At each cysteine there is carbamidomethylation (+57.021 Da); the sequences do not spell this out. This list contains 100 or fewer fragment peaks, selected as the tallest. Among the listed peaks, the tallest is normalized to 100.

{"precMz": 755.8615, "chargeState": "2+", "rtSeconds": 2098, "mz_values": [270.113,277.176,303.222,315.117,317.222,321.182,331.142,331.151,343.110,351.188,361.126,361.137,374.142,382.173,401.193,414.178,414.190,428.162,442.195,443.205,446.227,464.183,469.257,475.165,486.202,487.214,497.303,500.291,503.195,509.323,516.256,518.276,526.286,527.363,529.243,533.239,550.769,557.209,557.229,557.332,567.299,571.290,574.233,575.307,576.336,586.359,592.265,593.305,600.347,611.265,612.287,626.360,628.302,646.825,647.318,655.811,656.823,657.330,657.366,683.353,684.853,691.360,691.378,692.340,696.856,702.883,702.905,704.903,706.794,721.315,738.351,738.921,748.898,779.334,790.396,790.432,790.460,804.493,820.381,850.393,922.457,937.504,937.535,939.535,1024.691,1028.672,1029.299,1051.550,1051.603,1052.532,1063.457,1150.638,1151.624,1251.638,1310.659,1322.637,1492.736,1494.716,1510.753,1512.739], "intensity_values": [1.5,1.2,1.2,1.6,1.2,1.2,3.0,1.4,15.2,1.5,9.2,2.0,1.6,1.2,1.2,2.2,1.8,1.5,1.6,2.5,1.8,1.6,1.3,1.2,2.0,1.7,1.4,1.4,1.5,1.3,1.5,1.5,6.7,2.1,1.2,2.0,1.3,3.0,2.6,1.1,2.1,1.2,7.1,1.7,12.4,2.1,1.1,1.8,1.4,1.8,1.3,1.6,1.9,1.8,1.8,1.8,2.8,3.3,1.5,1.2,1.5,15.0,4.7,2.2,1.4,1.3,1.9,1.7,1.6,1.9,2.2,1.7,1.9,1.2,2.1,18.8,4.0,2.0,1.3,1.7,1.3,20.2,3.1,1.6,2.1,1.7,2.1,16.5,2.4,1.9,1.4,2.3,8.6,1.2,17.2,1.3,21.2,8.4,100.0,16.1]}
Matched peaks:
y7 937.504
y6 790.432
y10 1310.659
y8 1051.550
b3-H2O 343.110
y5 691.360
y4 576.336
b3 361.126
b5 574.233
y8++ 526.286
b5-NH3 557.209
y9 1150.638
y9-NH3++ 567.299
b6 721.315
y3-NH3 446.227
y10-H2O++ 646.825
y10-NH3++ 647.318
y10++ 655.811
y7++ 469.257
b7 820.381
y2 303.222
Proposed sequence: EACVNFVDLCKR
Confidence in the match: 99%
Modified residues: only the fixed ones | Monoisotopic mass: 1509.7068 Da | Backbone bonds with an ion: 8 of 11 | Stretches of unproven order: E1-A2, L9-C10, K11-R12

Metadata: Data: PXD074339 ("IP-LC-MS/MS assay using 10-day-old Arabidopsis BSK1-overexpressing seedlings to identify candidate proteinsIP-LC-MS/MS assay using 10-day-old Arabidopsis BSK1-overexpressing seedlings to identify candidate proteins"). The sample is from Arabidopsis thaliana. The sample was digested using trypsin. Instrument: timsTOF Pro, CID.